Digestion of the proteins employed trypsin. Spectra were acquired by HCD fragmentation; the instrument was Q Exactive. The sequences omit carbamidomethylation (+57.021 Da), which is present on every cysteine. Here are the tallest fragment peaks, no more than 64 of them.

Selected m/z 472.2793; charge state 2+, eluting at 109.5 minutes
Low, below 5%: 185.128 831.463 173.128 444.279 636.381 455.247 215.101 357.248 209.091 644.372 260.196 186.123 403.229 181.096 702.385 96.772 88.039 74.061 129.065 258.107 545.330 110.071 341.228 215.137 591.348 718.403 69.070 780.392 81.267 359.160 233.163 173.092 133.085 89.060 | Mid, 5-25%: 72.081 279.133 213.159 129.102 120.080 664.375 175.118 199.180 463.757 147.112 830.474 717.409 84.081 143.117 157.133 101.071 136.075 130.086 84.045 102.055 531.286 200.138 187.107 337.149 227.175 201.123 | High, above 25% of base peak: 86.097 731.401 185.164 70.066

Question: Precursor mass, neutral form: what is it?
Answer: The m/z less the proton mass (1.00728), all multiplied by 2, is 942.544 Da.

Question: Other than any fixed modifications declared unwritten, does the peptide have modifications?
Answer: None to report.

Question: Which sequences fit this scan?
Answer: IVSLQVER
Conf.: 0.99

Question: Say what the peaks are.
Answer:
72.081  immonium V
84.045  immonium E-H2O
86.097  immonium L/I
101.071  immonium Q
102.055  immonium E
173.128  internal SL-CO
175.118  y1+
185.164  a2+
187.107  internal VS
201.123  internal SL
213.159  b2+
403.229  y3+
531.286  y4+
644.372  y5+
731.401  y6+
830.474  y7+